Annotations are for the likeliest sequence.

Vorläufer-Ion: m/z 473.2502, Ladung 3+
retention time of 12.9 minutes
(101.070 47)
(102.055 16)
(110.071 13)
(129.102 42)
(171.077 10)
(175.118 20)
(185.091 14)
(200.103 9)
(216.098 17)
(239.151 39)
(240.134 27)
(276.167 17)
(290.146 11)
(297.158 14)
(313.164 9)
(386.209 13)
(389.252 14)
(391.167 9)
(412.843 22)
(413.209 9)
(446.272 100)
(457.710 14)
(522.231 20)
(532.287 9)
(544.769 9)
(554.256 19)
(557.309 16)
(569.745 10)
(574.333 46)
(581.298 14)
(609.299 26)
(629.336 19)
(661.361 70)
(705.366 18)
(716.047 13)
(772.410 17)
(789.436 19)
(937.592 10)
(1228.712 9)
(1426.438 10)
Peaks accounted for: 175.12 -> y1, 276.17 -> y2, 389.25 -> y3, 446.27 -> y4, 574.33 -> y5, 661.36 -> y6, 789.44 -> y7, 581.30 -> y11++, 629.34 -> b6, 557.31 -> y5-NH3, 772.41 -> y7-NH3, 386.21 -> y7-H2O++, 239.15 -> b2-H2O, 240.13 -> b2-NH3, 101.07 -> a1, 185.09 -> internal PS, 216.10 -> internal SQ
Ranking:
  QKPSTSQSQGLTR (prob. 0.99)
PTMs: none | Calculated monoisotopic mass: 1416.7321 Da | Intensity explained: 61% | From protein: Abscission/NoCut checkpoint regulator (ZFYVE19, Q96K21) | Location: 160-172 | Species: Homo sapiens | Neutral mass: 1416.729 Da | Order taken from the database: Q1-K2, P3-S6

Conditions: The sample was prepared from Homo sapiens. Peptides were generated by digestion with trypsin. Precursor fragmentation: HCD.